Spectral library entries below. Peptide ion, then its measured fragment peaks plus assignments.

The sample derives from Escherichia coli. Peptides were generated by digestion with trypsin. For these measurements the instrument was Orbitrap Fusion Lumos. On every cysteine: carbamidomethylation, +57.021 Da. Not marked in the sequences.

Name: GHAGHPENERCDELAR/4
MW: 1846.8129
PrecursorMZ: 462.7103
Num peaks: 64
148.044 85
149.045 73
150.066 55
167.055 114
167.093 200 a2
175.119 185 y1
178.061 93
178.287 678
195.088 297 b2
199.108 87
216.609 99
217.064 60
219.080 77
223.064 158
234.091 109
239.106 266
244.166 64
248.114 78 b3-H2O
266.125 85 b3
299.062 140
323.146 65 b4
340.149 58
341.017 66
342.017 66
349.164 102
355.070 91
359.029 999
359.138 110
359.240 96 y3
377.148 109
382.173 114 y6++
383.684 84
418.206 64
428.160 182
429.089 331
429.246 506
430.090 622
432.210 175 a5
435.879 65
445.186 65
446.122 151
446.170 87
448.455 85 y15++++
448.706 181 y15++++ iso1
449.249 63
454.203 66
457.875 73
460.206 141 b5
460.224 58 y7++
488.283 121 y4
529.382 437
532.248 103
551.919 113 y14+++
552.254 125 y14+++ iso1
560.263 73
574.302 162
575.318 182
581.768 180 y9++
646.289 376 y10++
686.802 60
694.815 757 y11++
1018.377 62
1425.258 56
1509.273 55
Confidence: very strong

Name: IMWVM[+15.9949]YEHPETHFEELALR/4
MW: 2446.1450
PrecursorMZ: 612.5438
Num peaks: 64
159.092 511 immonium W
166.086 95
169.134 900
170.060 141
175.119 138 y1
178.286 313
185.165 217
217.137 999 a2
223.155 122
226.119 104
241.134 179
245.132 157 b2
251.150 152
258.160 553 internal-WV-CO
286.155 119 internal-WV
288.203 130 y2
290.132 347 internal-MW-CO
318.127 254 internal-MW
359.240 89 y3
430.172 99 internal-YEH
433.191 105 internal-WVM[+15.9949]
472.325 171 y4
507.773 158 y8++
551.257 89
558.296 122 y9++
574.788 222
577.207 102 internal-M[+15.9949]YEH
585.372 221
601.367 257 y5
618.631 92
639.965 292 y15+++
651.654 95
651.990 148
671.343 665 y11++
672.988 249 y16+++
708.007 141
708.341 205
729.339 252
730.410 337 y6
730.867 159 y12-H2O++
731.369 184 y12-H2O++ iso1
735.015 157 y17+++
739.873 377 y12++
743.442 90
744.737 92
766.353 180
779.028 106
793.383 191
795.391 88 y13-H2O++
804.891 215
868.435 88
877.477 526 y7
885.925 418 y14++
923.459 122
927.443 352 y15-CH4SO++
959.444 541 y15++
976.979 184 y16-CH4SO++
1008.978 253 y16++
1009.480 371 y16++ iso1
1014.536 112 y8
1035.510 119
1090.596 118
1148.569 231
1341.681 589 y11
Confidence: very strong